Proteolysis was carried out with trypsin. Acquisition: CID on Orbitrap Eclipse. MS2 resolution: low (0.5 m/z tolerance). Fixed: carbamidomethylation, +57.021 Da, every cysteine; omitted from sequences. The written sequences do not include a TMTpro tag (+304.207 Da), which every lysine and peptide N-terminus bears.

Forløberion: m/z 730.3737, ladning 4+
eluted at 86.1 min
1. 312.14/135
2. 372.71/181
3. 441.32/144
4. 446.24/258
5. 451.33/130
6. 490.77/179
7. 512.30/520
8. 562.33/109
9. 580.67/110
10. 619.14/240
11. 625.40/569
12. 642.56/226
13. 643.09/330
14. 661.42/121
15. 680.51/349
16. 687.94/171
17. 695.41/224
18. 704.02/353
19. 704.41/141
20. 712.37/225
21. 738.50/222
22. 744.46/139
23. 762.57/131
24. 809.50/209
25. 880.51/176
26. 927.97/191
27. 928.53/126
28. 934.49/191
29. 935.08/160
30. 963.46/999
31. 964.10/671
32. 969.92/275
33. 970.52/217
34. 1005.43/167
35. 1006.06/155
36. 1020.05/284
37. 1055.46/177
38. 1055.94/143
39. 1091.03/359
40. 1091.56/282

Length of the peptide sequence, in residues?
Length: 25 residues.

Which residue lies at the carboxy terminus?
Residue: arginine (R).

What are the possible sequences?
GAEVTFAACDAADRDALAALLAEHR - 0.99

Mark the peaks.
312.14 = y2; 441.32 = y3; 512.30 = y4; 625.40 = y5; 738.50 = y6; 809.50 = y7; 880.51 = y8; 934.49 = y17²⁺; 969.92 = y18²⁺; 1005.43 = y19²⁺; 562.33 = b3; 661.42 = b4; 762.57 = b5; 927.97 = b15²⁺; 963.46 = b16²⁺; 1020.05 = b17²⁺; 1055.46 = b18²⁺; 1091.03 = b19²⁺; 744.46 = b5-H2O

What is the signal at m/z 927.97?
mz=927.97; ion=b15²⁺; description=the first 15 residues (GAEVTFAACDAADRD), charge 2+

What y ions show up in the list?
y2, y3, y4, y5, y6, y7, y8, y17, y18 and y19.